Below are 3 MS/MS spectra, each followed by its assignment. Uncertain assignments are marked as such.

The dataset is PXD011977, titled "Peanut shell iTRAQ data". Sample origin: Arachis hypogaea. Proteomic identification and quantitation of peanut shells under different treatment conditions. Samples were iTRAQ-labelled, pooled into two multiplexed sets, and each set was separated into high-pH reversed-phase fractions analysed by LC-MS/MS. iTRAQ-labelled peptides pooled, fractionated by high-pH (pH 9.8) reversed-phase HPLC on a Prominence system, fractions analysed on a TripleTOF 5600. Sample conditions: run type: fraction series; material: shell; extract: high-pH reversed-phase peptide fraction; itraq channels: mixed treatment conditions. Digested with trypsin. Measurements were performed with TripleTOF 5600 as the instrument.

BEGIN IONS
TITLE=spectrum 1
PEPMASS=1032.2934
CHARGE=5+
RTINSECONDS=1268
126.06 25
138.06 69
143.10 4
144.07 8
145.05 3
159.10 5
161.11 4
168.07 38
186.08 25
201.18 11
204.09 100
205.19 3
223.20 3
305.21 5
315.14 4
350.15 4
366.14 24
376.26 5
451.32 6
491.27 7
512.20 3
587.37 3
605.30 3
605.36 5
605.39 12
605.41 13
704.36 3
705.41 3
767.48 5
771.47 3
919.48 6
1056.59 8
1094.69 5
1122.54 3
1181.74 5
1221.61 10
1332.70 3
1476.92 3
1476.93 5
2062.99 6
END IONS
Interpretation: unassigned

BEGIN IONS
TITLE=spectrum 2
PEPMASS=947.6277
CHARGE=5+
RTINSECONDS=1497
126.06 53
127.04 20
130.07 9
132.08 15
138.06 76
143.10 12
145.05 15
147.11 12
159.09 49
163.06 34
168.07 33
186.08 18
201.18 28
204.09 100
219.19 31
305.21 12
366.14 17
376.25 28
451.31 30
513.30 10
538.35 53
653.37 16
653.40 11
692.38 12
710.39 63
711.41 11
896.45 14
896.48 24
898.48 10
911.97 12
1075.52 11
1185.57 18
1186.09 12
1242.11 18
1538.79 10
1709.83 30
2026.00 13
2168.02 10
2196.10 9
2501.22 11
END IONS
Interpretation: not identified

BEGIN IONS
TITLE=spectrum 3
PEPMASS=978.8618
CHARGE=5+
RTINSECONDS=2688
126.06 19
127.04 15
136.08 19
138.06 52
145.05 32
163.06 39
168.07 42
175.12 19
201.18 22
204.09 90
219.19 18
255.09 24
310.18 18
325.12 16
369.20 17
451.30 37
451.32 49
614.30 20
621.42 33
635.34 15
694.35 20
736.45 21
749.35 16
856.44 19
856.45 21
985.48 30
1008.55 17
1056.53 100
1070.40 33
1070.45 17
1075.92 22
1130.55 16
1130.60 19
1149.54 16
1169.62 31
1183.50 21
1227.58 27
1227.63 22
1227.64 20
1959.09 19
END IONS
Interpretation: no confident match